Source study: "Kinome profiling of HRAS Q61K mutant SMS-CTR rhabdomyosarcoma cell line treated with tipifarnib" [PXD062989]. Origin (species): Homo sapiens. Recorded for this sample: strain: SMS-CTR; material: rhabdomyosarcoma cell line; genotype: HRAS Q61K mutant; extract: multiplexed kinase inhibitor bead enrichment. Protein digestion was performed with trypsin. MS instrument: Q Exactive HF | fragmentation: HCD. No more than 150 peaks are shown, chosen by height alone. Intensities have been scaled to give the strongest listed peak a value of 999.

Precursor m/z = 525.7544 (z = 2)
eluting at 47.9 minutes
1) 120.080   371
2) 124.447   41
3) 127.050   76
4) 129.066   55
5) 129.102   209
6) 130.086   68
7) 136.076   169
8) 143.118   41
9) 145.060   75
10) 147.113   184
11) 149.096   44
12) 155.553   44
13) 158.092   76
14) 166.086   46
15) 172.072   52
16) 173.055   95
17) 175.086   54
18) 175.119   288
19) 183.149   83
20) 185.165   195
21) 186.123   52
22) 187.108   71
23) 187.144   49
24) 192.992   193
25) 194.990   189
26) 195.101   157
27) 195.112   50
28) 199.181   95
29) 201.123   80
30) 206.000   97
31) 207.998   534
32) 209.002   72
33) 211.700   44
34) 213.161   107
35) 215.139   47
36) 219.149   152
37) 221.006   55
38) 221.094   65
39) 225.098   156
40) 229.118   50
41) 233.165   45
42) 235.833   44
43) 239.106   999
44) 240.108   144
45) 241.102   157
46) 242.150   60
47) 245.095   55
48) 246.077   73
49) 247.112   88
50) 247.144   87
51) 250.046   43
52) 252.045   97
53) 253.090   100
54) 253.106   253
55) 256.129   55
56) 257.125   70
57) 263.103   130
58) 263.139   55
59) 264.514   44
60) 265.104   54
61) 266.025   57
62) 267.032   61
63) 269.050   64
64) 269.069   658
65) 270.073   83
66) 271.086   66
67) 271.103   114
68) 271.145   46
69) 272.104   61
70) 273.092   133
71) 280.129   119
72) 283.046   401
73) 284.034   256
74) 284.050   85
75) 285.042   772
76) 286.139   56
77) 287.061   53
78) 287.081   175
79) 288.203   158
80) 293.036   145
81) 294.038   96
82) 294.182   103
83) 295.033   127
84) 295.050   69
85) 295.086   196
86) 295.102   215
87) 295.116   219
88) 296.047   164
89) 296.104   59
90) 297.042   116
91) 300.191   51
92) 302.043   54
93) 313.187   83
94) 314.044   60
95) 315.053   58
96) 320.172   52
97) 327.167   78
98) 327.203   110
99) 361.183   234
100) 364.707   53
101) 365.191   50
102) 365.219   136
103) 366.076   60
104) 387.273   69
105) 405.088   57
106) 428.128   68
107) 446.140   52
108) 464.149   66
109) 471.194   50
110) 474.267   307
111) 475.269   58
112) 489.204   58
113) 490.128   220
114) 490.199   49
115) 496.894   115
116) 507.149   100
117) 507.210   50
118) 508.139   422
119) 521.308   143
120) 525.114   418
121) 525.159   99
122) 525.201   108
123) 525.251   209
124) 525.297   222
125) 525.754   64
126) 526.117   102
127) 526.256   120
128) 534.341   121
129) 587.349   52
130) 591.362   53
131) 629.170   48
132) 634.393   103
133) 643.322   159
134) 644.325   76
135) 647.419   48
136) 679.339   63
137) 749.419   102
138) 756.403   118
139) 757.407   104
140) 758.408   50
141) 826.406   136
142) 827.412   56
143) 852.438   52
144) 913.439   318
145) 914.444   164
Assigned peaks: 175.119 = y1, 288.203 = y2, 679.339 = y5, 826.406 = y6, 913.439 = y7, 225.098 = b2, 158.092 = y1-NH3, 525.754 = prec 2+, 120.080 = immonium F, 827.412 = y6 iso1, 914.444 = y7 iso1
Putative peptide: HSFFDELR - 75%
Observed mass: 1049.494 Da